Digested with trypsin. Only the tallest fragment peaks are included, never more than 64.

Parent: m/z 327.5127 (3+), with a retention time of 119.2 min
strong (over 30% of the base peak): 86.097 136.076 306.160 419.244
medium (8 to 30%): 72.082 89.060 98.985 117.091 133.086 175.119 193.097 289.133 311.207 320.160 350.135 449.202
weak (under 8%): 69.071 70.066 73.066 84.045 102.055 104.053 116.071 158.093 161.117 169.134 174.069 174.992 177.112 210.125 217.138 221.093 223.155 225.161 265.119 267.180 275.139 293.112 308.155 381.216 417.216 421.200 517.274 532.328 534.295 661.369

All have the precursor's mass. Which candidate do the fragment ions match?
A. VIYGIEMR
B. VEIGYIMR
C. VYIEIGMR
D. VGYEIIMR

D
b and y ions matched in the spectrum: 2 for A, 4 for B, 2 for C and 8 for D.

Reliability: 99%
Explained peaks: 175.119 is y1 +R | 306.160 is y2 +M | 419.244 is y3 +I | 210.125 is y3^2+ | 532.328 is y4 +I | 661.369 is y5 +E | 320.160 is b3 +VGY | 449.202 is b4 +E | 158.093 is y1-NH3 | 289.133 is y2-NH3 | 193.097 is internal-GY-CO | 221.093 is internal-GY | 265.119 is internal-YE-CO | 293.112 is internal-YE | 350.135 is internal-GYE | 72.082 is imm(V) | 84.045 is imm(E-H2O) | 86.097 is imm(L/I) | 102.055 is imm(E) | 104.053 is imm(M) | 136.076 is imm(Y)